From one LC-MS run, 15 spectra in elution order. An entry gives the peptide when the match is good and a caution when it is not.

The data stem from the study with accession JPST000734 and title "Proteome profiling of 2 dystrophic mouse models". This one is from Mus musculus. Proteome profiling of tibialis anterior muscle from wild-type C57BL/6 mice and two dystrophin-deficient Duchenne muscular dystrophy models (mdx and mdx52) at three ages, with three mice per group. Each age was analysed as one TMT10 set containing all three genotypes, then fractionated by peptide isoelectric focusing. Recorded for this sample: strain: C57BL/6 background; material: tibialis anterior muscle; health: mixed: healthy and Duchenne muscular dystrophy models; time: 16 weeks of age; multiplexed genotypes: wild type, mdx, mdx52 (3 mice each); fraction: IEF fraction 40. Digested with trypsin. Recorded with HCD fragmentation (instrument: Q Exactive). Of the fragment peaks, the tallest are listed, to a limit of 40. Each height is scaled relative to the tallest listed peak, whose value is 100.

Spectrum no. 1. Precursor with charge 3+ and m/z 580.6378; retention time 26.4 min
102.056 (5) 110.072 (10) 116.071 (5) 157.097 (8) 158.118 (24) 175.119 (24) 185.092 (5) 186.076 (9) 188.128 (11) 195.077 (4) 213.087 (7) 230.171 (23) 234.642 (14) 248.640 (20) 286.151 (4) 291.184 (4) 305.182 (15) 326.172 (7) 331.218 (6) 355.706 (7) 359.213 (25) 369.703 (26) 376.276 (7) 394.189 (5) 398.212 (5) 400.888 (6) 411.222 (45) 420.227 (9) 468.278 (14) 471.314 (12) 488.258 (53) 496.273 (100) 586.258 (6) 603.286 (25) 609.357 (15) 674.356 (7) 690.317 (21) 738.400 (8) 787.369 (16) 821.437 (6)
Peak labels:
m/z 175.12: y1+ +R
m/z 488.26: y4+ +GQQ
m/z 603.29: y5+ +N(+0.98)
m/z 690.32: y6+ +S
m/z 787.37: y7+ +P
m/z 394.19: y7++
m/z 359.21: b1+ +(+229.16)-E
m/z 496.27: b2+ +H
m/z 248.64: b2++
m/z 609.36: b3+ +L
m/z 305.18: b3++
m/z 738.40: b4+ +E
m/z 369.70: b4++
m/z 420.23: b5++ +T
m/z 286.15: y2-NH3+
m/z 586.26: y5-NH3+
m/z 821.44: b5-H2O+
m/z 411.22: b5-H2O++
m/z 331.22: a1+
m/z 468.28: a2+
m/z 157.10: internal PS-CO
m/z 185.09: internal PS
m/z 102.06: imm E
m/z 110.07: imm H
m/z 230.17: tag ion
Possible sequences: {"(+229.16)-EHLETLPSN(+0.98)GQQR at M+1": 0.90}
Elemental formula: C70[13C]4H120N21[15N]O26; Calculated mass: 1737.8849 Da; Bonds covered: 10 of 12; Observed mass: 1738.892 Da (M+1 peak)

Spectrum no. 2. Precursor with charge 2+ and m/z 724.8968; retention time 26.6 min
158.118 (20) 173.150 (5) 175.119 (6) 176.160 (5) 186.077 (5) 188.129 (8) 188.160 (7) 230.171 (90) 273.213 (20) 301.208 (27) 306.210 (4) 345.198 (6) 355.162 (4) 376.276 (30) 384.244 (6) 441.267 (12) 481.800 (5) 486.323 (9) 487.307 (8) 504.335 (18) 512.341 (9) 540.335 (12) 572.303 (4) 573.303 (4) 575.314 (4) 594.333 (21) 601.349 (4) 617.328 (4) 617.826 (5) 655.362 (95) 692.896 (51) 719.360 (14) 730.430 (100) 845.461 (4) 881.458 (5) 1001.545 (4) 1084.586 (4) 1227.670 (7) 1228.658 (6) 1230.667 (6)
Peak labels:
m/z 376.28: y1+ +K(+229.16)
m/z 504.34: y2+ +Q
m/z 730.43: y4+ +PQ(+0.98)
m/z 845.46: y5+ +D
m/z 1001.55: y7+ +GV
m/z 301.21: b1+ +(+229.16)-A
m/z 719.36: b5+
m/z 486.32: y2-H2O+
m/z 487.31: y2-NH3+
m/z 1084.59: y8-CH4SO+
m/z 384.24: b2-CH4SO+
m/z 441.27: b3-CH4SO+
m/z 540.34: b4-CH4SO+
m/z 655.36: b5-CH4SO+
m/z 881.46: b7-CH4SO+
m/z 273.21: a1+
m/z 692.90: prec-CH4SO++
m/z 355.16: internal PQ(+0.98)Q
m/z 230.17: tag ion
Possible sequences: {"(+229.16)-AM(+15.99)GVDPQ(+0.98)QK(+229.16)": 0.98}
Elemental formula: C56[13C]8H107N13[15N]2O20S; Calculated mass: 1447.7747 Da; Bonds covered: 6 of 8; Observed mass: 1447.779 Da

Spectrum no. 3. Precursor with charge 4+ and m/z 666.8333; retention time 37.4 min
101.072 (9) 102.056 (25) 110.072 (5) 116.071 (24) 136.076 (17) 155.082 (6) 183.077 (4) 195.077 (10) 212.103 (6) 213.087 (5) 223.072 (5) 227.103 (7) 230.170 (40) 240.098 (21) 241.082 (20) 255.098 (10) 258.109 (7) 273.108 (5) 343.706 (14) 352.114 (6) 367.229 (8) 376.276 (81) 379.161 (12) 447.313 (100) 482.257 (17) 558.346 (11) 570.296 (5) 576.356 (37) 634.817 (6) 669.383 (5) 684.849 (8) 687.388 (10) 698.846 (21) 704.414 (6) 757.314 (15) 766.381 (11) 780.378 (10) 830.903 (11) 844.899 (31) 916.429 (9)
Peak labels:
m/z 376.28: y1+ +K(+229.16)
m/z 576.36: y3+ +E(+14.02)G
m/z 704.41: y4+ +Q
m/z 367.23: b1+ +(+229.16)-H
m/z 482.26: b2+ +D
m/z 757.31: b4+ +C(+57.02)D
m/z 379.16: b4++
m/z 570.30: b7++ +LLR
m/z 634.82: b8++ +E
m/z 698.85: b9++ +Q
m/z 780.38: b10++ +Y
m/z 844.90: b11++ +E
m/z 916.43: b12++ +E(+14.02)
m/z 558.35: y3-H2O+
m/z 687.39: y4-NH3+
m/z 343.71: y4-H2O++
m/z 240.10: internal EQ-H2O
m/z 255.10: internal EE(+14.02)-H2O
m/z 258.11: internal EQ
m/z 273.11: internal EE(+14.02)
m/z 101.07: imm Q
m/z 102.06: imm E
m/z 110.07: imm H
m/z 136.08: imm Y
m/z 230.17: tag ion
Possible sequences: {"(+229.16)-HDC(+57.02)DLLREQYEE(+14.02)EQE(+14.02)GK(+229.16)": 0.80, "(+229.16)-HDC(+57.02)DLLREQYEEE(+14.02)QE(+14.02)GK(+229.16)": 0.05}
Localization is not certain.
Observed mass: 2663.304 Da

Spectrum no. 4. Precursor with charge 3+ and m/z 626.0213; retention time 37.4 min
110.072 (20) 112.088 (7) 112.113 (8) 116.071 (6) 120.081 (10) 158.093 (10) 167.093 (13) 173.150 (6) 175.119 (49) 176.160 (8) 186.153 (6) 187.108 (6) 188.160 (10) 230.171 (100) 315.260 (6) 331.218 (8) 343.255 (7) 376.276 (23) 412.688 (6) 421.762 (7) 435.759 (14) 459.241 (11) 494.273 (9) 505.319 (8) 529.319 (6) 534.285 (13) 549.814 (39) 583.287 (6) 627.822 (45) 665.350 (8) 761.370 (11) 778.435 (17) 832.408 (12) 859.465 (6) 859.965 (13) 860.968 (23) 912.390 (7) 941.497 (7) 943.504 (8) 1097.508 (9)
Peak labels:
m/z 376.28: y1+ +K(+229.16)
m/z 505.32: y2+ +E
m/z 665.35: y3+ +C(+57.02)
m/z 778.44: y4+ +L
m/z 435.76: b4++
m/z 549.81: b6++ +LD
m/z 230.17: tag ion
Possible sequences: {"(+229.16)-GD(-18.01)K(+229.16)ELDLC(+57.02)EK(+229.16)": 0.75, "(+229.16)-GDK(+229.16)E(-18.01)LDLC(+57.02)EK(+229.16)": 0.10}
Localization is not certain.
Observed mass: 1875.042 Da

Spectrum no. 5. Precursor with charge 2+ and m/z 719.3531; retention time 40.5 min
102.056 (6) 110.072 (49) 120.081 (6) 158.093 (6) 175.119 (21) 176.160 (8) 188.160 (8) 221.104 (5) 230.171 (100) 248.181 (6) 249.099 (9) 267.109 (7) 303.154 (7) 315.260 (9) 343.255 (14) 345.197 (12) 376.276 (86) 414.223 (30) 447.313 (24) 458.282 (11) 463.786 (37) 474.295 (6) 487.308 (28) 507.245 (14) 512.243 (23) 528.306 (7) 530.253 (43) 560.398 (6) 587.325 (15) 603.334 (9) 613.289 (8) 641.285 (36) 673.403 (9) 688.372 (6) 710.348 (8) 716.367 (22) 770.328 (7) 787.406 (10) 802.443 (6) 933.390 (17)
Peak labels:
m/z 376.28: y1+ +K(+229.16)
m/z 343.26: b1+ +(+229.16)-L
m/z 474.30: b2+ +M
m/z 641.29: b3+ +E(+37.95)
m/z 770.33: b4+ +E
m/z 933.39: b5+ +Y
m/z 487.31: y2-H2O+
m/z 315.26: a1+
m/z 613.29: a3+
m/z 710.35: prec-H2O++
m/z 102.06: imm E
m/z 230.17: tag ion
Possible sequences: {"(+229.16)-LMEEYEK(+229.16), carrying a calcium ion in place of two protons (+37.947 Da) at an undetermined site": 0.90}
Observed mass: 1436.692 Da

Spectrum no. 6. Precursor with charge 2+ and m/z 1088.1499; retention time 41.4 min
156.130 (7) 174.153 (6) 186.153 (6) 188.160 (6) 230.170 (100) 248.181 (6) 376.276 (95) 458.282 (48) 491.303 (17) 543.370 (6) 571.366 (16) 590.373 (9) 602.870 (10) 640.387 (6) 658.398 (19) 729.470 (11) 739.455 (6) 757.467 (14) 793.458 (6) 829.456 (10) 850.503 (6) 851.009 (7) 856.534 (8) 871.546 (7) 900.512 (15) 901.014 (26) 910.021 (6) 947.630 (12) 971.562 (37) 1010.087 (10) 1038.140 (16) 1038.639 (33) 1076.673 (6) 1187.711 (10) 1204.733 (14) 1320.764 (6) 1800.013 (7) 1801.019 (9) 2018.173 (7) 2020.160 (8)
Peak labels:
m/z 376.28: y1+ +K(+229.16)
m/z 491.30: y2+ +D
m/z 590.37: y3+ +V
m/z 947.63: y4+ +K(+229.16)
m/z 1076.67: y5+ +E
m/z 1204.73: y6+ +Q
m/z 602.87: y6++
m/z 458.28: b1+ +(+229.16)-K(+100.02)
m/z 571.37: b2+ +L
m/z 658.40: b3+ +S
m/z 757.47: b4+ +V
m/z 856.53: b5+ +V
m/z 971.56: b6+ +D
m/z 793.46: b9++ +QEK(+229.16)
m/z 1800.01: b11+ +VD
m/z 900.51: b11++
m/z 1187.71: y6-NH3+
m/z 850.50: y11-H2O++
m/z 640.39: b3-H2O+
m/z 739.46: b4-H2O+
m/z 543.37: a2+
m/z 729.47: a4+
m/z 230.17: tag ion
m/z 851.01: y11-H2O++ iso1
m/z 901.01: b11++ iso1
m/z 1801.02: b11+ iso1
Possible sequences: {"(+229.16)-K(+100.02)LSVVDQEK(+229.16)VDK(+229.16)": 0.90}
Elemental formula: C88[13C]12H170N19[15N]3O30; Calculated mass: 2174.2767 Da; Bonds covered: 11 of 11; Observed mass: 2174.285 Da

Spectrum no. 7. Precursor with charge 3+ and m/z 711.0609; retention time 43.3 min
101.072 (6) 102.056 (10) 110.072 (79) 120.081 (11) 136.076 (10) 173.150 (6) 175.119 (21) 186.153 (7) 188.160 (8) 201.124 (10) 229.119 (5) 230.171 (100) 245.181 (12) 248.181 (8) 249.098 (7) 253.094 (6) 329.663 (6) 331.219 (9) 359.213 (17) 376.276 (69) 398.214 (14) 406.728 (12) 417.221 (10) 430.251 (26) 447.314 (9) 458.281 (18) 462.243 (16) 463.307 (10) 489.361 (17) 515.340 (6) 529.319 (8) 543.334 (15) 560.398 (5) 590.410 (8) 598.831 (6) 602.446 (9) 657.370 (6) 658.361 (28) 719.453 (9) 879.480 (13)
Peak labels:
m/z 376.28: y1+ +K(+229.16)
m/z 489.36: y2+ +L
m/z 245.18: y2++
m/z 602.45: y3+ +L
m/z 458.28: b1+ +(+229.16)-K(+100.02)
m/z 529.32: b2+ +A
m/z 658.36: b3+ +E
m/z 398.21: b4++ +H
m/z 462.24: b5++ +Q
m/z 101.07: imm Q
m/z 102.06: imm E
m/z 110.07: imm H
m/z 120.08: imm F
m/z 230.17: tag ion
Possible sequences: {"(+229.16)-K(+100.02)AEHQVGEDGFLLK(+229.16) at M+2": 0.90}
Elemental formula: C90[13C]8H155N21[15N]2O29; Calculated mass: 2128.1570 Da; Bonds covered: 8 of 13; Observed mass: 2130.161 Da (M+2 peak)

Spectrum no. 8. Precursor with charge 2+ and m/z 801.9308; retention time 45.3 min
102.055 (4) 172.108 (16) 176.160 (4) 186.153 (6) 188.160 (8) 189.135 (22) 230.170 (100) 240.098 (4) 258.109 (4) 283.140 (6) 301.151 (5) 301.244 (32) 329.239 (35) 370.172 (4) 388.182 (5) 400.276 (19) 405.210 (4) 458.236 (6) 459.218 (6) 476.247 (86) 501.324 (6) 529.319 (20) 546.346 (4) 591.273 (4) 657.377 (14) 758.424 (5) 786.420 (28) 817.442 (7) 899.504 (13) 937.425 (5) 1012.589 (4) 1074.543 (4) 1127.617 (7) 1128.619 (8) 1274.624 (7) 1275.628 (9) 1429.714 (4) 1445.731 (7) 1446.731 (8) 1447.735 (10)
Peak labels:
m/z 189.14: y1+ +R(+14.02)
m/z 405.21: y3+ +SE
m/z 476.25: y4+ +A
m/z 591.27: y5+ +D
m/z 817.44: y7+ +LL
m/z 1074.54: y9+ +QE
m/z 1274.62: y11+ +AE
m/z 329.24: b1+ +(+229.16)-V
m/z 400.28: b2+ +A
m/z 529.32: b3+ +E
m/z 657.38: b4+ +Q
m/z 786.42: b5+ +E
m/z 899.50: b6+ +L
m/z 1012.59: b7+ +L
m/z 1127.62: b8+ +D
m/z 172.11: y1-NH3+
m/z 301.15: y2-NH3+
m/z 388.18: y3-NH3+
m/z 458.24: y4-H2O+
m/z 459.22: y4-NH3+
m/z 301.24: a1+
m/z 501.32: a3+
m/z 758.42: a5+
m/z 240.10: internal EQ-H2O
m/z 258.11: internal EQ
m/z 102.06: imm E
m/z 230.17: tag ion
m/z 1128.62: b8+ iso1
m/z 1275.63: y11+ iso1
Possible sequences: {"(+229.16)-VAEQELLDASER(+14.02)": 0.75, "(+229.16)-VAEQELLDASE(+14.02)R": 0.15}
Localization is not certain.
Observed mass: 1601.847 Da

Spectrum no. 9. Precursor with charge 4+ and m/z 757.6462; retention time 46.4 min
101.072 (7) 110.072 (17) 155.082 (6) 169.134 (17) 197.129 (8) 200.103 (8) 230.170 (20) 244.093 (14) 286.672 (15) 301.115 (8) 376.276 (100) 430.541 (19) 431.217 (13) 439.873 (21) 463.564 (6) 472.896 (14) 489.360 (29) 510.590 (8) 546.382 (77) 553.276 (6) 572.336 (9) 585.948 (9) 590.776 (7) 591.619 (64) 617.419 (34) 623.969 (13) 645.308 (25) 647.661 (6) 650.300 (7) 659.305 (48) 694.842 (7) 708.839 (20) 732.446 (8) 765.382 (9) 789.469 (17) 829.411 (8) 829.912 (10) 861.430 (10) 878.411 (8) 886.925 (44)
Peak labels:
m/z 376.28: y1+ +K(+229.16)
m/z 489.36: y2+ +L
m/z 546.38: y3+ +G
m/z 617.42: y4+ +A
m/z 732.45: y5+ +D
m/z 789.47: y6+ +G
m/z 572.34: b3+ +(+229.16)-RAD
m/z 286.67: b3++
m/z 861.43: b6+ +SSD
m/z 431.22: b6++
m/z 590.78: b8++ +W(+31.99)T
m/z 659.31: b9++ +H
m/z 439.87: b9+++
m/z 708.84: b10++ +V
m/z 472.90: b10+++
m/z 765.38: b11++ +L
m/z 510.59: b11+++
m/z 829.41: b12++ +Q
m/z 553.28: b12+++
m/z 886.93: b13++ +D
m/z 591.62: b13+++
m/z 623.97: b14+++ +P
m/z 650.30: b9-H2O++
m/z 878.41: b13-NH3++
m/z 169.13: internal PV-CO
m/z 197.13: internal PV
m/z 200.10: internal AAG
m/z 244.09: internal QD
m/z 301.12: internal GAGD
m/z 101.07: imm Q
m/z 110.07: imm H
m/z 230.17: tag ion
m/z 829.91: b12++ iso1
Possible sequences: {"(+229.16)-RADSSDW(+31.99)THVLQDPVAAGAGDAGLK(+229.16)": 0.90}
Elemental formula: C124[13C]8H209N35[15N]2O44; Calculated mass: 3026.5463 Da; Bonds covered: 15 of 24; Observed mass: 3026.556 Da

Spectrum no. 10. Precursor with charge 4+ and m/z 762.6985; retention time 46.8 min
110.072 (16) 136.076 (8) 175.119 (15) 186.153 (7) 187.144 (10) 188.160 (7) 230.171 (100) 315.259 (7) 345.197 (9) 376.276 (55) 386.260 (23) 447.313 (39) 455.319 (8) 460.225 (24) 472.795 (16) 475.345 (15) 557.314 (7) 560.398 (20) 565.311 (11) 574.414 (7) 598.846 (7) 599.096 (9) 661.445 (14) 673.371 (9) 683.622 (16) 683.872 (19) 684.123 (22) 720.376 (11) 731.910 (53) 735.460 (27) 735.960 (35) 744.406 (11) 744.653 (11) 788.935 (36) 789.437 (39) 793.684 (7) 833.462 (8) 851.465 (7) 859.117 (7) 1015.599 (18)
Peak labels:
m/z 376.28: y1+ +K(+229.16)
m/z 475.35: y2+ +V
m/z 574.41: y3+ +V
m/z 1015.60: y7+
m/z 735.46: y9++ +PK(+229.16)
m/z 345.20: b1+ +(+229.16)-D
m/z 460.23: b2+ +D
m/z 720.38: b4+ +LF
m/z 833.46: b5+ +L
m/z 788.94: b10++
m/z 673.37: internal AK(+229.16)ED
m/z 230.17: tag ion
m/z 735.96: y9++ iso1
m/z 789.44: b10++ iso1
Possible sequences: {"(+229.16)-DDLFLAAK(+229.16)EDPK(+229.16)PSQEVVK(+229.16) at M+2": 0.99}
Elemental formula: C127[13C]16H233N27[15N]4O40; Calculated mass: 3044.7569 Da; Bonds covered: 9 of 18; Observed mass: 3046.765 Da (M+2 peak)

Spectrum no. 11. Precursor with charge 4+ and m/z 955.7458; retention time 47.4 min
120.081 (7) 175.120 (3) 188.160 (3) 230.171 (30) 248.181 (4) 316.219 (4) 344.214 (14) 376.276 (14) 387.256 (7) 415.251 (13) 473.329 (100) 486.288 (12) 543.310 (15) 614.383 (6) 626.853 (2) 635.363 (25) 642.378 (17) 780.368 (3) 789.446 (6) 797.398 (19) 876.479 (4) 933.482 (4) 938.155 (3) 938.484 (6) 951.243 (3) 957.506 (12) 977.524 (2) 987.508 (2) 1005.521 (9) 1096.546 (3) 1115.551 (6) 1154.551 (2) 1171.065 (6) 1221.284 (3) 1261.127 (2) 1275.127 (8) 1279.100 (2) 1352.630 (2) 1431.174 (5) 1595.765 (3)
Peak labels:
m/z 376.28: y1+ +K(+229.16)
m/z 473.33: y2+ +P
m/z 635.36: y9++
m/z 938.16: y24+++
m/z 344.21: b1+ +(+229.16)-N
m/z 415.25: b2+ +A
m/z 486.29: b3+ +A
m/z 543.31: b4+ +G
m/z 642.38: b5+ +V
m/z 789.45: b6+ +F
m/z 876.48: b7+ +S
m/z 1005.52: b8+ +E
m/z 1115.55: b30+++
m/z 626.85: y9-NH3++
m/z 987.51: b8-H2O+
m/z 316.22: a1+
m/z 387.26: a2+
m/z 614.38: a5+
m/z 977.52: a8+
m/z 120.08: imm F
m/z 230.17: tag ion
m/z 938.48: y24+++ iso1
Possible sequences: {"(+229.16)-NAAGVFSEPSESTGAITARDEVEPPRISMDPK(+229.16) at M+3": 0.90}
Elemental formula: C158[13C]8H268N42[15N]2O56S; Calculated mass: 3815.9406 Da; Bonds covered: 11 of 31; Observed mass: 3818.954 Da (M+3 peak)

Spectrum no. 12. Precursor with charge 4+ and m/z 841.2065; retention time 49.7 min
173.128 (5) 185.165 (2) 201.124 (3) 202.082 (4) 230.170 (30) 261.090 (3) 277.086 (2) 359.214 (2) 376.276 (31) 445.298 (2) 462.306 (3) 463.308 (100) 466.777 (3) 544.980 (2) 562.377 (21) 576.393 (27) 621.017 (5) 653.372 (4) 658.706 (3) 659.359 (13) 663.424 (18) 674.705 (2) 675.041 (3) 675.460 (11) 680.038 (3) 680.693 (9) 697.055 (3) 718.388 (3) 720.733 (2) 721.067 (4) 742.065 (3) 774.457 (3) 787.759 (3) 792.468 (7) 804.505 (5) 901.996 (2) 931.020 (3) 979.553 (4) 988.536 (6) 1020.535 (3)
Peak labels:
m/z 376.28: y1+ +K(+229.16)
m/z 463.31: y2+ +S
m/z 576.39: y3+ +I
m/z 675.46: y4+ +V
m/z 804.51: y5+ +E
m/z 718.39: y11++
m/z 359.21: b1+ +(+229.16)-E
m/z 466.78: b4++ +K(+229.16)SE
m/z 1020.54: b11++
m/z 680.69: b11+++
m/z 742.07: b13+++ +LA
m/z 445.30: y2-H2O+
m/z 173.13: internal IS-CO
m/z 201.12: internal IS
m/z 202.08: internal SN
m/z 261.09: internal EM
m/z 277.09: internal M(+15.99)E
m/z 230.17: tag ion
Possible sequences: {"(+229.16)-EK(+229.16)SEMK(+229.16)M(+15.99)EIDDLASNMEVISK(+229.16) at M+2": 0.50, "(+229.16)-EK(+229.16)SEM(+15.99)K(+229.16)MEIDDLASNMEVISK(+229.16) at M+2": 0.45}
Localization is not certain.
Observed mass: 3360.797 Da (M+2 peak)

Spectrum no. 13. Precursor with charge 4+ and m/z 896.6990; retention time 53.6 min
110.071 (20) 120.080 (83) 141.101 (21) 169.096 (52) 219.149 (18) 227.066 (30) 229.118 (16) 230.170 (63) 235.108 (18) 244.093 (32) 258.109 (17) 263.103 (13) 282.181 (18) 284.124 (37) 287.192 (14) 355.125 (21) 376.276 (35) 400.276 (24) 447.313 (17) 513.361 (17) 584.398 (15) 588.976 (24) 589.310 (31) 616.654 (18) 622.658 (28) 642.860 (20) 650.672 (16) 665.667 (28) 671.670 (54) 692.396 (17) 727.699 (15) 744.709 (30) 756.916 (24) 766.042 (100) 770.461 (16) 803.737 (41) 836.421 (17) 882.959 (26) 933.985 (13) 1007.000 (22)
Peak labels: none
Possible sequences: unassigned
Observed mass: 3582.767 Da

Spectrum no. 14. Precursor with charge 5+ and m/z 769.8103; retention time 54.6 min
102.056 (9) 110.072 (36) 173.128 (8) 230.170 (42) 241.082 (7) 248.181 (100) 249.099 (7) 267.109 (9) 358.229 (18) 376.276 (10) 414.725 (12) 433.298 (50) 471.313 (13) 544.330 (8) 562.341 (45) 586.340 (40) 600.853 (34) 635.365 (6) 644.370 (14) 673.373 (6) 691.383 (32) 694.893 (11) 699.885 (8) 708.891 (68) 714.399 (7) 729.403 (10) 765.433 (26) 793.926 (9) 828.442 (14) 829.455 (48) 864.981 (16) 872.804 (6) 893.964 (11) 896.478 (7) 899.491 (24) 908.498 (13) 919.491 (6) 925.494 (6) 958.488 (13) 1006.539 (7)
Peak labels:
m/z 376.28: y1+ +K(+229.16)
m/z 433.30: y2+ +G
m/z 562.34: y3+ +E
m/z 691.38: y4+ +E
m/z 828.44: y5+ +H
m/z 414.73: y5++
m/z 586.34: b2+ +(+229.16)-K(+100.02)Q
m/z 544.33: y3-H2O+
m/z 673.37: y4-H2O+
m/z 102.06: imm E
m/z 110.07: imm H
m/z 230.17: tag ion
Possible sequences: {"(+229.16)-K(+100.02)QIDQEK(+229.16)SELQASLEEAEASLEHEEGK(+229.16) at M+2": 0.35}
Observed mass: 3844.015 Da (M+2 peak)

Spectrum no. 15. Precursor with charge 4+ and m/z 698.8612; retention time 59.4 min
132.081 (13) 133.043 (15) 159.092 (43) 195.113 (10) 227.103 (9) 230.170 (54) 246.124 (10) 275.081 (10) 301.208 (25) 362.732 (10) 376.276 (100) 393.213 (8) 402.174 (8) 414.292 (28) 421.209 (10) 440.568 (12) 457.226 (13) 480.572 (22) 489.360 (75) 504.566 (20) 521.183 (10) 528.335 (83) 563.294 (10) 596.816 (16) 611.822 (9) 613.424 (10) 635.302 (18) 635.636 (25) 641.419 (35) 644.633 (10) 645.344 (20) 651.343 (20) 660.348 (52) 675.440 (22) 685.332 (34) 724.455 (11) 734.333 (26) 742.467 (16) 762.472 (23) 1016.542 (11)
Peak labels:
m/z 376.28: y1+ +K(+229.16)
m/z 489.36: y2+ +L
m/z 675.44: y3+ +W
m/z 762.47: y4+ +S
m/z 563.29: y7++ +PE(+37.95)V
m/z 611.82: y8++ +P
m/z 660.35: y9++ +P
m/z 301.21: b1+ +(+229.16)-A
m/z 414.29: b2+ +L
m/z 528.34: b3+ +N
m/z 641.42: b4+ +L
m/z 742.47: b5+ +T
m/z 1016.54: b7+ +C(+57.02)N
m/z 651.34: y9-H2O++
m/z 724.46: b5-H2O+
m/z 613.42: a4+
m/z 195.11: internal PP
m/z 275.08: internal C(+57.02)N
m/z 133.04: imm C(cam)
m/z 159.09: imm W
m/z 230.17: tag ion
Possible sequences: {"(+229.16)-ALNLTC(+57.02)NVWGDPPPEVSWLK(+229.16) and a calcium ion in place of two protons (+37.947 Da), position not fixed by the fragments": 0.90}
Observed mass: 2791.416 Da